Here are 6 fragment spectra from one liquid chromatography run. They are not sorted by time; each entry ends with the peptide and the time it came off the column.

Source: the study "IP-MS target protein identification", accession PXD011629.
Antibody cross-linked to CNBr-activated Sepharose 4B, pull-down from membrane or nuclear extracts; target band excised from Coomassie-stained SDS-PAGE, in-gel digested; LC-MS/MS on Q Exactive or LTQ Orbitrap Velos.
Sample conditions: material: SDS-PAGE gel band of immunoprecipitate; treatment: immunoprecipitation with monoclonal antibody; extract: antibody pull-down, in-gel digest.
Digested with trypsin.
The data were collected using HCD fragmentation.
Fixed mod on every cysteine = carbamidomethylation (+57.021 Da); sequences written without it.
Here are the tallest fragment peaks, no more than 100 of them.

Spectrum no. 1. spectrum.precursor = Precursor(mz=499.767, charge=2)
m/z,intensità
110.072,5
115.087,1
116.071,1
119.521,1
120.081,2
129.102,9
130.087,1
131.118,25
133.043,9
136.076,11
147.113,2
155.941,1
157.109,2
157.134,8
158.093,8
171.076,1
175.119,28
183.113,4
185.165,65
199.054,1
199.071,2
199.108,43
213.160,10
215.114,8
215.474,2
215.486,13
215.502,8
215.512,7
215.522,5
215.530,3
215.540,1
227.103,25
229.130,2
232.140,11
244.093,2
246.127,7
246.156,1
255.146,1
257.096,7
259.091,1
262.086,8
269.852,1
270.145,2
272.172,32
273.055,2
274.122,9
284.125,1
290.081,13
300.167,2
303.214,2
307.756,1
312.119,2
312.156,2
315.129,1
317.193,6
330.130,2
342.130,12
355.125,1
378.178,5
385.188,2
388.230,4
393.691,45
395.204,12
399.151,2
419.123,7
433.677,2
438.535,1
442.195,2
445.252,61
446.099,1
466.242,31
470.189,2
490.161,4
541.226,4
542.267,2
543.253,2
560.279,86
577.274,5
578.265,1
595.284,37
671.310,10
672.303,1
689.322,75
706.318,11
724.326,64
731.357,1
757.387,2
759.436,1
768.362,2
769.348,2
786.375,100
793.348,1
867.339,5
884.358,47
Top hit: VIPEDGAAAR - 99%
What each peak is: 157.109 (y1-H2O), 158.093 (y1-NH3), 175.119 (y1), 185.165 (a2), 199.108 (PE-CO internal), 213.160 (b2), 227.103 (PE internal), 229.130 (y2-NH3), 244.093 (DGA internal), 246.156 (y2), 300.167 (y3-NH3), 315.129 (DGAA internal), 317.193 (y3), 342.130 (PED internal), 388.230 (y4), 393.691 (y8^2), 399.151 (PEDG internal), 445.252 (y5), 470.189 (PEDGA internal), 541.226 (PEDGAA internal), 542.267 (y6-H2O), 543.253 (y6-NH3), 560.279 (y6), 671.310 (y7-H2O), 689.322 (y7), 768.362 (y8-H2O), 769.348 (y8-NH3), 786.375 (y8)
Eluted at 25.7 min

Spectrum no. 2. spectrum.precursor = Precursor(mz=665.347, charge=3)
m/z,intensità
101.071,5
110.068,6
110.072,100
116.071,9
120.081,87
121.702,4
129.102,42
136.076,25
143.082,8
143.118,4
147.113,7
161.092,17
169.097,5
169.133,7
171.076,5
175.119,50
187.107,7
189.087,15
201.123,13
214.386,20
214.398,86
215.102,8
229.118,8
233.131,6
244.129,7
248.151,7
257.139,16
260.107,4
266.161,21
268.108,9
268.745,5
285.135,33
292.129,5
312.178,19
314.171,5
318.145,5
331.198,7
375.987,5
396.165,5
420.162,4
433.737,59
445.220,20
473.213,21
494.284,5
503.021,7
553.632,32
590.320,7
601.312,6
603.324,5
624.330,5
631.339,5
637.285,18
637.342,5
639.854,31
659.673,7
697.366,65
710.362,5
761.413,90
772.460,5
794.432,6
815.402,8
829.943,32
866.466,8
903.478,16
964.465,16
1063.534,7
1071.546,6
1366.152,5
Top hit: STFHKDVVVDLVCYRR - 99%
What each peak is: 110.072 (imm H), 120.081 (imm F), 136.076 (imm Y), 161.092 (a2), 171.076 (b2-H2O), 175.119 (y1), 187.107 (DV-CO internal), 189.087 (b2), 201.123 (DL-CO internal), 215.102 (DV internal), 229.118 (DL internal), 244.129 (KD internal), 257.139 (FH-CO internal), 260.107 (VC internal), 266.161 (HK internal), 285.135 (FH internal), 314.171 (DVV internal), 318.145 (b3-H2O), 433.737 (y6^2), 445.220 (a4), 473.213 (b4), 494.284 (y3), 553.632 (y13^3), 590.320 (y9^2), 601.312 (b5), 631.339 (y10-NH3^2), 637.285 (y4-NH3), 639.854 (y10^2), 659.673 (precursor-NH3^3), 697.366 (y11^2), 761.413 (y12^2), 815.402 (b7), 829.943 (y13^2), 866.466 (y6), 903.478 (y14^2), 964.465 (y7-NH3), 1063.534 (y8-NH3)
Eluted at 39.8 min

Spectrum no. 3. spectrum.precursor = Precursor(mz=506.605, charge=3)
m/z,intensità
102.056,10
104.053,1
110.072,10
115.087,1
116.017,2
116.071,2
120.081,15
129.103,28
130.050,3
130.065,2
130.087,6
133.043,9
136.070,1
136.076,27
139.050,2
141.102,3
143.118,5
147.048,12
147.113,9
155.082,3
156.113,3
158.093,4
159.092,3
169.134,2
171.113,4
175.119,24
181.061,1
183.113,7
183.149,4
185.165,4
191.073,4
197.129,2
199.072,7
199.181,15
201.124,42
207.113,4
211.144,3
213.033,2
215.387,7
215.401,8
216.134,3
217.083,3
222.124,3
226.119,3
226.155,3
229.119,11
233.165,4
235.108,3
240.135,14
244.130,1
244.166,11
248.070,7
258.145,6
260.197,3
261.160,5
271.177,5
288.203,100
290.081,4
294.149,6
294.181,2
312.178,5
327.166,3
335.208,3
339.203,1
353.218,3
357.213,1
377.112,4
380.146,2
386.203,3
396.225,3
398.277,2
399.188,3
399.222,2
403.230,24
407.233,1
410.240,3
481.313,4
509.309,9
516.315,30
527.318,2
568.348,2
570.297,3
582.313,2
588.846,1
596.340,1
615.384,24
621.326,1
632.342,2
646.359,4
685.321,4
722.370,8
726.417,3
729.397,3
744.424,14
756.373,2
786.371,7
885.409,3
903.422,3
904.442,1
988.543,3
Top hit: EKLGVSCEVIDLR - 99%
What each peak is: 102.056 (a1), 133.043 (imm C(cam)), 143.118 (LG-CO internal), 158.093 (y1-NH3), 171.113 (LG internal), 175.119 (y1), 201.124 (EV-CO internal), 226.119 (GVS-H2O internal), 229.119 (EV internal), 240.135 (b2-H2O), 244.130 (GVS internal), 248.070 (SC internal), 258.145 (b2), 271.177 (y2-NH3), 288.203 (y2), 290.081 (CE internal), 353.218 (b3-H2O), 357.213 (LGVS internal), 377.112 (SCE internal), 386.203 (y3-NH3), 398.277 (KLGV internal), 403.230 (y3), 410.240 (b4-H2O), 509.309 (b5-H2O), 516.315 (y4), 527.318 (b5), 596.340 (b6-H2O), 615.384 (y5), 726.417 (y6-H2O), 744.424 (y6), 756.373 (b7-H2O), 885.409 (b8-H2O), 903.422 (b8)
Eluted at 41.3 min

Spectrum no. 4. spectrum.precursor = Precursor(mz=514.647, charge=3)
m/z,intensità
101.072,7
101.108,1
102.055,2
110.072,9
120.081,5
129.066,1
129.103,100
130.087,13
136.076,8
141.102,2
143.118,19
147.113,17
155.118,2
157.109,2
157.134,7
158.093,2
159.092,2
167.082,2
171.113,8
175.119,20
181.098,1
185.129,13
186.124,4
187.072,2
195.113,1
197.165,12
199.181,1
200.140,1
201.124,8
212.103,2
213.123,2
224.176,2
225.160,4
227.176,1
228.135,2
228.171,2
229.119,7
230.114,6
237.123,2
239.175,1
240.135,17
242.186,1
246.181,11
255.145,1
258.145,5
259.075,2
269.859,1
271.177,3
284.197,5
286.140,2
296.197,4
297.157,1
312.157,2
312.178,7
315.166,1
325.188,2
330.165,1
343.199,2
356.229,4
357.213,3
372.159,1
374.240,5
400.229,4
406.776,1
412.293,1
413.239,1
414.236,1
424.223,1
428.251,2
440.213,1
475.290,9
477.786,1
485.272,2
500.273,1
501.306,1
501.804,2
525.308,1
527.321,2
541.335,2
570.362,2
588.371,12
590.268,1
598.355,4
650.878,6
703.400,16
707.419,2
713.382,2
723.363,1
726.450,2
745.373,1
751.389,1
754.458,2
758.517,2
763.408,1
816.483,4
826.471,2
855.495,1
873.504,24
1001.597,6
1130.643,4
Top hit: KLAVEKGIDLTQVK - 99%
What each peak is: 101.072 (imm Q), 101.108 (a1), 102.055 (imm E), 129.103 (y1-H2O), 130.087 (y1-NH3), 147.113 (y1), 224.176 (b2-H2O), 225.160 (b2-NH3), 228.171 (y2-H2O), 242.186 (b2), 246.181 (y2), 284.197 (LAV internal), 286.140 (GID internal), 296.197 (b3-NH3), 297.157 (EKG-H2O internal), 312.157 (DLT-H2O internal), 315.166 (EKG internal), 330.165 (DLT internal), 343.199 (y6-H2O^2), 356.229 (y3-H2O), 357.213 (y3-NH3), 374.240 (y3), 400.229 (y7-NH3^2), 412.293 (b4), 413.239 (LAVE internal), 414.236 (VEKG internal), 428.251 (y8-H2O^2), 475.290 (y4), 477.786 (b9^2), 501.306 (y9^2), 541.335 (b5), 570.362 (y5-H2O), 588.371 (y5), 650.878 (y12^2), 703.400 (y6), 707.419 (y13^2), 726.450 (b7), 816.483 (y7), 855.495 (y8-H2O), 873.504 (y8), 1001.597 (y9), 1130.643 (y10)
Eluted at 36.5 min

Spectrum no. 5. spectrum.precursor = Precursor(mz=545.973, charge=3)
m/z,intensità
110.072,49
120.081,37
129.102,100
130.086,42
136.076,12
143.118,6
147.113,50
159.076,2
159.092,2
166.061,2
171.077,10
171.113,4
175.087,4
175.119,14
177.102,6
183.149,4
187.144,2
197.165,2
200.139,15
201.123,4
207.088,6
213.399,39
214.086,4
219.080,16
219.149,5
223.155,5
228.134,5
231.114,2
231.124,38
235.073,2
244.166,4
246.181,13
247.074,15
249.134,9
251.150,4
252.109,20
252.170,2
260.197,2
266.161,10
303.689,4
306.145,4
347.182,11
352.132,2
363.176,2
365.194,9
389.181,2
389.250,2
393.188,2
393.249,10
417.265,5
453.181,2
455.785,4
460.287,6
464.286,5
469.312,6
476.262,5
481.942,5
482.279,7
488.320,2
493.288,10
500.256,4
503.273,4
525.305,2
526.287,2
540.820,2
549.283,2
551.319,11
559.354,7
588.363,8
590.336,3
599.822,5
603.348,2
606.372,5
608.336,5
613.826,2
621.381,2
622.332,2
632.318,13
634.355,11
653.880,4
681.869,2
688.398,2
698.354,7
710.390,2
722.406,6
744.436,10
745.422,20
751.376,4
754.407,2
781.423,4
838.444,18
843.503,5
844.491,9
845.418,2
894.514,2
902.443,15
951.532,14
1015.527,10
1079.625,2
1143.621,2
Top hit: KHNLKLGFM[Oxidation]SAFVK - 99%
What each peak is: 110.072 (imm H), 120.081 (imm F), 129.102 (y1-H2O), 130.086 (y1-NH3), 147.113 (y1), 246.181 (y2), 249.134 (b2-NH3), 266.161 (b2), 306.145 (SAF internal), 352.132 (GFM[Oxidation] internal), 363.176 (b3-NH3), 365.194 (HNL internal), 393.249 (y3), 453.181 (FM[Oxidation]SA internal), 464.286 (y4), 469.312 (NLKL internal), 476.262 (b4-NH3), 493.288 (b4), 503.273 (y13^3), 551.319 (y5), 613.826 (b11-NH3^2), 621.381 (b5), 622.332 (b11^2), 634.355 (y6-CH4SO), 698.354 (y6), 722.406 (y13-CH4SO^2), 754.407 (y13^2), 781.423 (y7-CH4SO), 838.444 (y8-CH4SO), 845.418 (y7), 902.443 (y8), 951.532 (y9-CH4SO), 1015.527 (y9), 1079.625 (y10-CH4SO), 1143.621 (y10)
Eluted at 37.7 min

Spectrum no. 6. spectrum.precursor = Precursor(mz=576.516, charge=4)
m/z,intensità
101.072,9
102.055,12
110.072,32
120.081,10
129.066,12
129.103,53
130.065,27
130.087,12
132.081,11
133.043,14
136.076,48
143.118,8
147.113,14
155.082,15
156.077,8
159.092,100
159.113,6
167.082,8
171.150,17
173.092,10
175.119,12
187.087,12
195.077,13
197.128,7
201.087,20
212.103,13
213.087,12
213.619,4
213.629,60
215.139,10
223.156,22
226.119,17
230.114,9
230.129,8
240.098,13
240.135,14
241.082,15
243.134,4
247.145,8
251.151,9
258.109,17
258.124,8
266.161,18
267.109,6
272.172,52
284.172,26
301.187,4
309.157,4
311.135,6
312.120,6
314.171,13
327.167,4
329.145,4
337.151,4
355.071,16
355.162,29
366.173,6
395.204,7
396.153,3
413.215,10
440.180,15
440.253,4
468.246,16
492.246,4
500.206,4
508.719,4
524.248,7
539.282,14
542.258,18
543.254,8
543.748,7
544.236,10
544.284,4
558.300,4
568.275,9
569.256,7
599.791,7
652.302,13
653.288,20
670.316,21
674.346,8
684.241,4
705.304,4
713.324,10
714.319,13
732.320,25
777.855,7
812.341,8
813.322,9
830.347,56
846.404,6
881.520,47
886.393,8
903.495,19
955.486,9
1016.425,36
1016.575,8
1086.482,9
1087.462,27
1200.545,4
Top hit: QEAEKYPGAELAWCQEEHK - 99%
What each peak is: 101.072 (a1), 102.055 (imm E), 110.072 (imm H), 129.066 (GA internal), 129.103 (y1-H2O), 130.087 (y1-NH3), 133.043 (imm C(cam)), 136.076 (imm Y), 147.113 (y1), 155.082 (PG internal), 159.092 (imm W), 173.092 (EA-CO internal), 201.087 (EA internal), 215.139 (EL-CO internal), 226.119 (PGA internal), 230.114 (a2), 230.129 (AW-CO internal), 240.098 (b2-H2O), 241.082 (b2-NH3), 243.134 (EL internal), 258.109 (b2), 258.124 (AW internal), 266.161 (y2-H2O), 267.109 (EH internal), 284.172 (y2), 311.135 (b3-H2O), 312.120 (b3-NH3), 314.171 (AEL internal), 329.145 (b3), 355.162 (PGAE internal), 366.173 (b6-H2O^2), 395.204 (y3-H2O), 396.153 (EEH internal), 413.215 (y3), 440.180 (b4-H2O), 468.246 (PGAEL internal), 492.246 (AEKY internal), 500.206 (y7-NH3^2), 508.719 (y7^2), 524.248 (y4-H2O), 539.282 (PGAELA internal), 542.258 (y4), 543.254 (b10-H2O^2), 544.236 (y8^2), 568.275 (b5-H2O), 569.256 (b5-NH3), 599.791 (b11-H2O^2), 652.302 (y5-H2O), 653.288 (y5-NH3), 670.316 (y5), 732.320 (b6-NH3), 777.855 (y13^2), 812.341 (y6-H2O), 813.322 (y6-NH3), 830.347 (y6), 846.404 (b7), 886.393 (b8-NH3), 1016.425 (y7), 1086.482 (b10-NH3), 1087.462 (y8), 1200.545 (y9)
Eluted at 37.1 min